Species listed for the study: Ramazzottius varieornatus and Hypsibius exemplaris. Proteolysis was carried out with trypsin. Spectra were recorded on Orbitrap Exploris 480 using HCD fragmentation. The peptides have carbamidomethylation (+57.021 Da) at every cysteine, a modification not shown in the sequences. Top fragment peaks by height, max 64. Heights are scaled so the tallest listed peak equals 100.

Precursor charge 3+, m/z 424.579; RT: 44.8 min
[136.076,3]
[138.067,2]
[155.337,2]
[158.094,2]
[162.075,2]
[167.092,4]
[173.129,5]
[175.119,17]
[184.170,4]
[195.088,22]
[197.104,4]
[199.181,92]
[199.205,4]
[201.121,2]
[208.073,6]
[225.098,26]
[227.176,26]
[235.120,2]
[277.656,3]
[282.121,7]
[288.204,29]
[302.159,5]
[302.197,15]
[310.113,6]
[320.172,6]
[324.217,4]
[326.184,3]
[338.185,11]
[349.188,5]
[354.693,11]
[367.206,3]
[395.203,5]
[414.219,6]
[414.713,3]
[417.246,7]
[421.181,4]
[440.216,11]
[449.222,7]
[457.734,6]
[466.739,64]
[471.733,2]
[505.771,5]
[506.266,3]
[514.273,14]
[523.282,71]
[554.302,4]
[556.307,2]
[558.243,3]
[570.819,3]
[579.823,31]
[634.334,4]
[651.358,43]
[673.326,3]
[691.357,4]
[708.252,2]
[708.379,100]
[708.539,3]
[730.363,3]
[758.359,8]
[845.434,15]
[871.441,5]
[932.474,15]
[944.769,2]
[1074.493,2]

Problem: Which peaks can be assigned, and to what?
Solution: 175.12 [y1 +R], 288.20 [y2 +L], 417.25 [y3 +E], 554.30 [y4 +H], 277.66 [y4^2], 651.36 [y5 +P], 326.18 [y5^2], 708.38 [y6 +G], 354.69 [y6^2], 845.43 [y7 +H], 932.47 [y8 +S], 466.74 [y8^2], 523.28 [y9^2 +L], 349.19 [y9^3], 579.82 [y10^2 +L], 227.18 [b2 +LL], 158.09 [y1-NH3], 634.33 [y5-NH3], 691.36 [y6-NH3], 414.22 [y7-H2O^2], 414.71 [y7-NH3^2], 457.73 [y8-H2O^2], 514.27 [y9-H2O^2], 570.82 [y10-H2O^2], 199.18 [a2], 167.09 [internal-HG-CO], 173.13 [internal-LS-CO], 195.09 [internal-HG], 197.10 [internal-SH-CO], 201.12 [internal-LS], 225.10 [internal-SH], 235.12 [internal-PH], 282.12 [internal-SHG], 320.17 [internal-LSH-H2O], 338.19 [internal-LSH], 395.20 [internal-LSHG], 421.18 [internal-GPHE]

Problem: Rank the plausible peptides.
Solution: LLLSHGPHELR
Conf.: 99%